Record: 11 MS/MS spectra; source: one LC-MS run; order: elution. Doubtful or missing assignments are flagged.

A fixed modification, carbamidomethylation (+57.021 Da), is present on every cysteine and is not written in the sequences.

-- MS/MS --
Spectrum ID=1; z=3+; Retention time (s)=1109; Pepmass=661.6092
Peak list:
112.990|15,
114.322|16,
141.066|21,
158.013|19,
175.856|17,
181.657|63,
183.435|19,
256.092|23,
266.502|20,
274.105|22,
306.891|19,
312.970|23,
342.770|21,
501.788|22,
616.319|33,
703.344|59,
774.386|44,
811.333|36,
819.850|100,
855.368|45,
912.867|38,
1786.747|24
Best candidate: GTDAGGDQGGDQQASGGQQAR, carrying a sodium ion in place of a proton (+21.982 Da) at an undetermined site
Est. probability: 40%
Peak assignments: 616.319 = y(6), 703.344 = y(7), 774.386 = y(8), 819.850 = y(17)²⁺, 855.368 = y(18)²⁺, 274.105 = b(3), 811.333 = y(17)-NH3²⁺, 141.066 = b(2)-H2O, 256.092 = b(3)-H2O

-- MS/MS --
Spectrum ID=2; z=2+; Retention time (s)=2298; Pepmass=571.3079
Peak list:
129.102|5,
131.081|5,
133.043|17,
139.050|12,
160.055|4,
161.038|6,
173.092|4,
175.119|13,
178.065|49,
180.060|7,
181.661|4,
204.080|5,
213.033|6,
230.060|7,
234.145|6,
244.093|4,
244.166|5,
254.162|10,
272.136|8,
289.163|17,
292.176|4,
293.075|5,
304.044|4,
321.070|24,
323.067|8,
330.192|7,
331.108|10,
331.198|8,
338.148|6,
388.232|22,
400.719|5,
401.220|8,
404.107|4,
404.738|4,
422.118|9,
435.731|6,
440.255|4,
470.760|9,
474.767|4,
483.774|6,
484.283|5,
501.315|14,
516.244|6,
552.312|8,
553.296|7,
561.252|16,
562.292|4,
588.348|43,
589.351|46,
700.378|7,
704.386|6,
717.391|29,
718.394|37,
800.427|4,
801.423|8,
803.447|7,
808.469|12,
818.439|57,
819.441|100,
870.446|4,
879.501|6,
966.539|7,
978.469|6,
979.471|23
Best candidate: SSSAGGLHISPK via the M+1 peak
Est. probability: 50%
Peak assignments: 244.166 = y(2), 331.198 = y(3), 808.469 = y(8), 404.738 = y(8)²⁺, 879.501 = y(9), 440.255 = y(9)²⁺, 966.539 = y(10), 483.774 = y(10)²⁺, 129.102 = y(1)-H2O, 474.767 = y(10)-H2O²⁺, 244.093 = b(3)-H2O, 562.292 = parent-NH3²⁺

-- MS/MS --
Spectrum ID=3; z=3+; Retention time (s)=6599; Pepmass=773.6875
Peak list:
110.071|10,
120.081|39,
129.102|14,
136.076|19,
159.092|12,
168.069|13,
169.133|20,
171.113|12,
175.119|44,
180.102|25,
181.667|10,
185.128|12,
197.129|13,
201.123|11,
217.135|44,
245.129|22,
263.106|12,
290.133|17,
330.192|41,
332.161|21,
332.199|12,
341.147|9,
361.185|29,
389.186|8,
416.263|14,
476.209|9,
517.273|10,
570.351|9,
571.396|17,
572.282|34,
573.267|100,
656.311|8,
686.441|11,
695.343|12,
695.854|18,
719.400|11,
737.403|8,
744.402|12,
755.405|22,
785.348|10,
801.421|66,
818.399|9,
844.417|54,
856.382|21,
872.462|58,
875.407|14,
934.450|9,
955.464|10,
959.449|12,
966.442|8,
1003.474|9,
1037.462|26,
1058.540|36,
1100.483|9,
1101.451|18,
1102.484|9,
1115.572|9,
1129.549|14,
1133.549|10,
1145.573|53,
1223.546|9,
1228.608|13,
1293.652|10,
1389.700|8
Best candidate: IMGASITSDGFHM[Oxidation]VAPDPN[Deamidated]GER
Est. probability: 75%
Competing matches: IM[Oxidation]GASITSDGFHMVAPDPN[Deamidated]GER (confidence 10%)
The fragments leave the site open.
Organism: Mycobacterium tuberculosis
Peak assignments (top candidate): 175.119 = y(1), 361.185 = y(3), 476.209 = y(4), 573.267 = y(5), 785.348 = y(7), 856.382 = y(8), 955.464 = y(9), 1102.484 = y(10), 245.129 = b(2), 217.135 = a(2), 110.071 = immonium H, 120.081 = immonium F

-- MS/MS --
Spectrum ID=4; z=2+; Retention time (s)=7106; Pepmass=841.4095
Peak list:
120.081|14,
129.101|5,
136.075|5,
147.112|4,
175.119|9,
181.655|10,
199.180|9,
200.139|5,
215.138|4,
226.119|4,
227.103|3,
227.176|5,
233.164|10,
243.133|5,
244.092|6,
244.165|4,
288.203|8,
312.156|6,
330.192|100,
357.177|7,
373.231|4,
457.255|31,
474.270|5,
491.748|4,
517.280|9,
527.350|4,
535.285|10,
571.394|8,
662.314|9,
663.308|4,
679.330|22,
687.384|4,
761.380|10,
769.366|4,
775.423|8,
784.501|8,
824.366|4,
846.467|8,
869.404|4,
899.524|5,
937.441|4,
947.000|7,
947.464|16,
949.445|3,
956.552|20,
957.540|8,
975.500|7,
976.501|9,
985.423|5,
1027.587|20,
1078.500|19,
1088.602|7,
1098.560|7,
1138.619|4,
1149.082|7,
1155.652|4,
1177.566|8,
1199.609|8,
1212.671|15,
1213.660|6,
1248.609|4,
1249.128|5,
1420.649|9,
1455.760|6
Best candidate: FIGDAVMWVSSSPER via the M+1 peak
Est. probability: 99%
Theoretical neutral mass: 1679.7977 Da
Matched intensity: 18%
Organism: Mycobacterium tuberculosis
Peak assignments: 175.119 = y(1), 662.314 = y(6), 761.380 = y(7), 947.464 = y(8), 1078.500 = y(9), 1177.566 = y(10), 1248.609 = y(11), 1420.649 = y(13), 233.164 = a(2), 120.081 = immonium F

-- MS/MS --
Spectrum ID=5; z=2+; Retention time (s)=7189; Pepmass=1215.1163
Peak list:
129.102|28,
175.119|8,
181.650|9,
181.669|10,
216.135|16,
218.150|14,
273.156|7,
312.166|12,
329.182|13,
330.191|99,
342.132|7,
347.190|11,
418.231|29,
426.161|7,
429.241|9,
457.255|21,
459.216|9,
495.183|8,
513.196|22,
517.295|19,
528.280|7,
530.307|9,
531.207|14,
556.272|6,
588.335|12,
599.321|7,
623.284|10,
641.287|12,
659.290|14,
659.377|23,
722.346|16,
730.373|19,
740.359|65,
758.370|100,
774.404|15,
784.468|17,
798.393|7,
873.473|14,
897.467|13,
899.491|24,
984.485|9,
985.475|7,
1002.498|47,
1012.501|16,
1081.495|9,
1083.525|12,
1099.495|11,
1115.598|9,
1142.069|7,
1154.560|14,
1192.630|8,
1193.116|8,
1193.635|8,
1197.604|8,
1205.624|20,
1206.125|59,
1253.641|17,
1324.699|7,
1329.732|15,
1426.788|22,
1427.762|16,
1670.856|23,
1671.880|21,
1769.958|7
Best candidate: EAEGGSKVPEDTLNKVDAAVAEAK via the M+1 peak
Est. probability: 99%
Theoretical neutral mass: 2427.2129 Da
Matched intensity: 55%
Organism: Mycobacterium tuberculosis
Peak assignments: 218.150 = y(2), 347.190 = y(3), 418.231 = y(4), 517.295 = y(5), 588.335 = y(6), 659.377 = y(7), 774.404 = y(8), 873.473 = y(9), 1115.598 = y(11), 1329.732 = y(13), 1670.856 = y(16), 1769.958 = y(17), 531.207 = b(6), 659.290 = b(7), 758.370 = b(8), 1099.495 = b(11), 129.102 = y(1)-H2O, 329.182 = y(3)-H2O, 1427.762 = y(14)-NH3, 426.161 = b(5)-H2O, 513.196 = b(6)-H2O, 641.287 = b(7)-H2O, 740.359 = b(8)-H2O, 1081.495 = b(11)-H2O, 730.373 = a(8), 1205.624 = parent-H2O²⁺, 216.135 = int SK, 273.156 = int GSK, 342.132 = int PED, 1206.125 = parent-H2O²⁺ isotope

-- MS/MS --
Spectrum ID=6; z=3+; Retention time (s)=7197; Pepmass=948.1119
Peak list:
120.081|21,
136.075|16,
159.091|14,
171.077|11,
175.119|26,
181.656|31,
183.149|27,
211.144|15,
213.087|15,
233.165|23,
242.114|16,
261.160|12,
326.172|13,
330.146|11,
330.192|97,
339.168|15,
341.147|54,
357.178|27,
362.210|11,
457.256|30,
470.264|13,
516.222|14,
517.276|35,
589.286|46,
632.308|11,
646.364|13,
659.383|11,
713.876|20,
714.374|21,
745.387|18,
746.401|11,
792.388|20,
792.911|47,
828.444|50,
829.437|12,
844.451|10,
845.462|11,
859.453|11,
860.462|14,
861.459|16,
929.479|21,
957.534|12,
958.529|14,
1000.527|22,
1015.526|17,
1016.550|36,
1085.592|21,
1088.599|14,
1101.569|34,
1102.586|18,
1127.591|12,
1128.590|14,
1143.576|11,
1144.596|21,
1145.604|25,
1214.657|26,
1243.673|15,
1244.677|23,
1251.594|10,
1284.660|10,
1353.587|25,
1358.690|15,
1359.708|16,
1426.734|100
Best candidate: IM[Oxidation]ADAGCQCVYVVDSAGALVLDGVADR via the M+1 peak
Est. probability: 90%
Theoretical neutral mass: 2840.3143 Da
Matched intensity: 17%
Organism: Mycobacterium tuberculosis
Peak assignments: 175.119 = y(1), 517.276 = y(5), 632.308 = y(6), 745.387 = y(7), 844.451 = y(8), 957.534 = y(9), 1085.592 = y(11), 1243.673 = y(13), 1358.690 = y(14), 860.462 = y(17)²⁺, 470.264 = y(9)-H2O²⁺, 136.075 = immonium Y, 958.529 = y(9) isotope, 1244.677 = y(13) isotope

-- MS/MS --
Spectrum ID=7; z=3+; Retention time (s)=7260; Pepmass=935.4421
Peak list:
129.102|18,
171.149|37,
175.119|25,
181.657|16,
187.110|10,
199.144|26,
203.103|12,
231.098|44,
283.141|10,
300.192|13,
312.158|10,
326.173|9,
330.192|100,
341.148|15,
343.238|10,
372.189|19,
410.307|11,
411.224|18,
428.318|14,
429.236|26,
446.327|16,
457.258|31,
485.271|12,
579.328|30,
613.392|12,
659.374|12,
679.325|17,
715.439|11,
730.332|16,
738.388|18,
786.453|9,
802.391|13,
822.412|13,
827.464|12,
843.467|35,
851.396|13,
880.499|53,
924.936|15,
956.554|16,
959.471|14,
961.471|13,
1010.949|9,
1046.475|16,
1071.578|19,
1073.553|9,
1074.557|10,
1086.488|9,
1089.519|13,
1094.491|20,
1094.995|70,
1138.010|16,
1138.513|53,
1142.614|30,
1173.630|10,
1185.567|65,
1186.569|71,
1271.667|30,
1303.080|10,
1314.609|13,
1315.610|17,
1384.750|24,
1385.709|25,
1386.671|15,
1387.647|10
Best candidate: VVTEVSPAGDFWEAEPEHQDYLQR via the M+2 peak
Est. probability: 90%
Theoretical neutral mass: 2801.2933 Da
Matched intensity: 40%
Organism: Mycobacterium tuberculosis
Peak assignments: 175.119 = y(1), 579.328 = y(4), 822.412 = y(6), 959.471 = y(7), 1185.567 = y(9), 1314.609 = y(10), 1094.491 = y(18)²⁺, 1138.010 = y(19)²⁺, 199.144 = b(2), 300.192 = b(3), 429.236 = b(4), 411.224 = b(4)-H2O, 1046.475 = b(19)-NH3²⁺, 171.149 = a(2), 341.148 = int PAGD, 1094.995 = y(18)²⁺ isotope, 1138.513 = y(19)²⁺ isotope, 1186.569 = y(9) isotope, 1315.610 = y(10) isotope

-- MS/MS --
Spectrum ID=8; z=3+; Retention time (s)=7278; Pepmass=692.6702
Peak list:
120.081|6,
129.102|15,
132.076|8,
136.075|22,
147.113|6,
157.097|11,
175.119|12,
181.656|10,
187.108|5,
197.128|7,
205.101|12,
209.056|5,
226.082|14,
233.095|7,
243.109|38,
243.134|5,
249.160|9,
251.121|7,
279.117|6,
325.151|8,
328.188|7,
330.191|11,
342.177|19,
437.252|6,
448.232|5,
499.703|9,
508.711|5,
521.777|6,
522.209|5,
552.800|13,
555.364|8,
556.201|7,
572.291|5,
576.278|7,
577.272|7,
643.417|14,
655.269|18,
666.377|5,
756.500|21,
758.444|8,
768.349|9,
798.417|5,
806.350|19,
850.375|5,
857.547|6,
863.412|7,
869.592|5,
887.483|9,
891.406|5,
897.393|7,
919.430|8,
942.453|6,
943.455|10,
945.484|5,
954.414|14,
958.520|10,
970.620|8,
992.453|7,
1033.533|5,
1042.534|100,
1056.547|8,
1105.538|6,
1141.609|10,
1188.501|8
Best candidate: HSDTDVLEGYAEAQLDAIK via the M+1 peak
Est. probability: 99%
Theoretical neutral mass: 2073.9855 Da
Matched intensity: 19%
Organism: Mycobacterium tuberculosis
Peak assignments: 147.113 = y(1), 758.444 = y(7), 887.483 = y(8), 958.520 = y(9), 556.201 = b(5), 655.269 = b(6), 768.349 = b(7), 897.393 = b(8), 954.414 = b(9), 1188.501 = b(11), 129.102 = y(1)-H2O, 136.075 = immonium Y

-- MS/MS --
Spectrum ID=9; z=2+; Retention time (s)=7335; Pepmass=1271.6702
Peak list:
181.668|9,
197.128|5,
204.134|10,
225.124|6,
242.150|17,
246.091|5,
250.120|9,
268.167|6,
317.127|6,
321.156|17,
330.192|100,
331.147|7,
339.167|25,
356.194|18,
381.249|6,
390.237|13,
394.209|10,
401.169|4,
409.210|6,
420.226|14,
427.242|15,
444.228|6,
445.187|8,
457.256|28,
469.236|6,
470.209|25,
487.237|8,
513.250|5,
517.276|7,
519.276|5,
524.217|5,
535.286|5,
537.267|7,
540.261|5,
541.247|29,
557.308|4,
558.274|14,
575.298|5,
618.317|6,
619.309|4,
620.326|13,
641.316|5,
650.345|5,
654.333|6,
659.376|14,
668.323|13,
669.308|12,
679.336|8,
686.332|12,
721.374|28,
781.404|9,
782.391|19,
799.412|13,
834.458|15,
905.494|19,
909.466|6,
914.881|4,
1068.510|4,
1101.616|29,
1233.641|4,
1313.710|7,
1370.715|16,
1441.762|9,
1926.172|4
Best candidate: QLNMAQIITSAGPDPVAITTESVGK via the M+1 peak
Est. probability: 99%
Theoretical neutral mass: 2540.3156 Da
Matched intensity: 57%
Organism: Mycobacterium tuberculosis
Peak assignments: 204.134 = y(2), 390.237 = y(4), 519.276 = y(5), 620.326 = y(6), 721.374 = y(7), 834.458 = y(8), 905.494 = y(9), 1101.616 = y(11), 1313.710 = y(13), 1370.715 = y(14), 1441.762 = y(15), 242.150 = b(2), 356.194 = b(3), 487.237 = b(4), 558.274 = b(5), 686.332 = b(6), 799.412 = b(7), 225.124 = b(2)-NH3, 339.167 = b(3)-NH3, 470.209 = b(4)-NH3, 540.261 = b(5)-H2O, 541.247 = b(5)-NH3, 668.323 = b(6)-H2O, 669.308 = b(6)-NH3, 781.404 = b(7)-H2O, 782.391 = b(7)-NH3, 197.128 = int PV, 246.091 = int NM, 268.167 = int PVA, 317.127 = int NMA, 381.249 = int PVAI, 409.210 = int PDPV, 444.228 = int MAQI, 445.187 = int NMAQ

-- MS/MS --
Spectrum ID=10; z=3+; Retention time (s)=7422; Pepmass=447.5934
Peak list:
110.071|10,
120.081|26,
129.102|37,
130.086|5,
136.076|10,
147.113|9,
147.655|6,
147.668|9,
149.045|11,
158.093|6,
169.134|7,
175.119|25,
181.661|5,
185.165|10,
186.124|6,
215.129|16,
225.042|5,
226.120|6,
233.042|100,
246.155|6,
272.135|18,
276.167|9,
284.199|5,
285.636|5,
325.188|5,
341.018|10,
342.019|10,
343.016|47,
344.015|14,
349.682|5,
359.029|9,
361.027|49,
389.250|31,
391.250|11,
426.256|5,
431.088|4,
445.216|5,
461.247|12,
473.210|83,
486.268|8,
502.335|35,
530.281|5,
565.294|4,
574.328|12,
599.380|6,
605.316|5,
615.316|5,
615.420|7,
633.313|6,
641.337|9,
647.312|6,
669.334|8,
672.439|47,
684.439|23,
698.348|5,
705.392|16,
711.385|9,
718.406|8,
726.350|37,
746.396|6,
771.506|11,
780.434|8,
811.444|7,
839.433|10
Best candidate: RN[Deamidated]GSGPVGLILTR
Est. probability: 90%
Theoretical neutral mass: 1339.7572 Da
Error: +0.9 ppm
Matched intensity: 38%
Organism: Mycobacterium tuberculosis
Peak assignments: 175.119 = y(1), 276.167 = y(2), 389.250 = y(3), 502.335 = y(4), 615.420 = y(5), 672.439 = y(6), 771.506 = y(7), 272.135 = b(2), 473.210 = b(5), 285.636 = b(6)²⁺, 669.334 = b(7), 726.350 = b(8), 839.433 = b(9), 158.093 = y(1)-NH3, 186.124 = y(3)-H2O²⁺, 445.216 = a(5), 641.337 = a(7), 811.444 = a(9), 284.199 = int GLI

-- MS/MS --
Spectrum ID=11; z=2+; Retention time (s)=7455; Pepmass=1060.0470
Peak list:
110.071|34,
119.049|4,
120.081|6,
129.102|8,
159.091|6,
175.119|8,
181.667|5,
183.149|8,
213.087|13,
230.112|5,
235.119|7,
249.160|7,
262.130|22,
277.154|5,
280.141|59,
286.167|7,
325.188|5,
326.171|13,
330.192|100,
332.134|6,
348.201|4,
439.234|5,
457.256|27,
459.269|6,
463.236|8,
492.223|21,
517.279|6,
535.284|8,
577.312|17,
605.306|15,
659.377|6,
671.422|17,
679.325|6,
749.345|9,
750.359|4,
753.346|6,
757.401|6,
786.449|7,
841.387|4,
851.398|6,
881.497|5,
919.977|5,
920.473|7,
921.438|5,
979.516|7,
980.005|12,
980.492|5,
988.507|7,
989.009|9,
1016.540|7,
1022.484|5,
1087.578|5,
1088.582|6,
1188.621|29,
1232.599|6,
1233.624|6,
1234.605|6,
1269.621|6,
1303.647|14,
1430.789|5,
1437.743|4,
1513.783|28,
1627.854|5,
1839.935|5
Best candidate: AAHPDLPIDTATEDIVGVAGR via the M+1 peak
Est. probability: 99%
Theoretical neutral mass: 2117.0753 Da
Matched intensity: 54%
Organism: Mycobacterium tuberculosis
Peak assignments: 175.119 = y(1), 459.269 = y(5), 671.422 = y(7), 786.449 = y(8), 1016.540 = y(10), 1087.578 = y(11), 1188.621 = y(12), 1303.647 = y(13), 1513.783 = y(15), 757.401 = y(15)²⁺, 919.977 = y(18)²⁺, 988.507 = y(19)²⁺, 280.141 = b(3), 492.223 = b(5), 605.306 = b(6), 535.284 = y(11)-H2O²⁺, 979.516 = y(19)-H2O²⁺, 980.005 = y(19)-NH3²⁺, 262.130 = b(3)-H2O, 577.312 = a(6), 213.087 = int PD, 235.119 = int HP, 326.171 = int PDL, 110.071 = immonium H, 920.473 = y(18)²⁺ isotope, 989.009 = y(19)²⁺ isotope, 1088.582 = y(11) isotope

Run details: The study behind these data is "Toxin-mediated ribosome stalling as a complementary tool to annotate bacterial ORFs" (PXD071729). Sample source (organism): Mycobacterium tuberculosis H37Rv. Peptides were generated by digestion with trypsin. Instrument = Orbitrap Eclipse.